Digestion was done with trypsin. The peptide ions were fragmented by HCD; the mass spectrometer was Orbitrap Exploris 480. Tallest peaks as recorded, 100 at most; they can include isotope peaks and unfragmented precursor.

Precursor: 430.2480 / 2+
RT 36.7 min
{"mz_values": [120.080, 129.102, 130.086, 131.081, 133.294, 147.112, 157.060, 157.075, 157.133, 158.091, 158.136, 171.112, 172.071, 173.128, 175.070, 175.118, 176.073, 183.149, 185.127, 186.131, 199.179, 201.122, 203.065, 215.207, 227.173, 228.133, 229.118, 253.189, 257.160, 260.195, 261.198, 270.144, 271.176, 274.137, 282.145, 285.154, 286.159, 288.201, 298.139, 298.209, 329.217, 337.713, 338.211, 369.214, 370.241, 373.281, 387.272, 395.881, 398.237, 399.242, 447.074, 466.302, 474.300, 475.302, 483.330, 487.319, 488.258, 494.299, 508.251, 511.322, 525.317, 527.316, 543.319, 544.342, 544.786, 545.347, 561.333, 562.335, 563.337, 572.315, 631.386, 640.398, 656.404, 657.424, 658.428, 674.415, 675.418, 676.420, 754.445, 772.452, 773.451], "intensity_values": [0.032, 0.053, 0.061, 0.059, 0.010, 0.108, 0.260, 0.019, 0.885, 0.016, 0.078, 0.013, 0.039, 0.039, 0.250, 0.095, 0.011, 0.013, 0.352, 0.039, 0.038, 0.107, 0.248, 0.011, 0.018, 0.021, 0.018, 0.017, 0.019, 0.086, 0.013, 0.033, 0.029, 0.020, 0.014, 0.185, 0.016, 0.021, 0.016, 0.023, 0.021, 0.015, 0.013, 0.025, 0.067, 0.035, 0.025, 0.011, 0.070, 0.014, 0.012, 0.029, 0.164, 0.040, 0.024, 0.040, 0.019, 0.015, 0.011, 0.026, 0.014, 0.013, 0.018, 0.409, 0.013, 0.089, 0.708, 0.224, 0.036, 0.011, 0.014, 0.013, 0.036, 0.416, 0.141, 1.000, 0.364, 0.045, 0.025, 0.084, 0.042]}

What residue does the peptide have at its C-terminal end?
Lysine (K)

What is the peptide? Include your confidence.
SDLGNLLK [confident]

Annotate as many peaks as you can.
y1-H2O+ (129.102) | y1-NH3+ (130.086) | y1+ (147.112) | a2+ (175.070) | a2+ 13C (176.073) | b2+ (203.065) | y2+ (260.195) | y2+ 13C (261.198) | int(LGN) (285.154) | int(LGN) 13C (286.159) | b3-H2O+ (298.139) | y6++ (329.217) | y3+ (373.281) | int(LGNL) (398.237) | int(LGNL) 13C (399.242) | y4+ (487.319) | y5-NH3+ (527.316) | y5+ (544.342) | y5+ 13C (545.347) | y6-NH3+ (640.398) | y6+ (657.424) | y6+ 13C (658.428) | y7-H2O+ (754.445) | y7+ (772.452) | y7+ 13C (773.451)

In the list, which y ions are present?
y1, y2, y3, y4, y5, y6 and y7.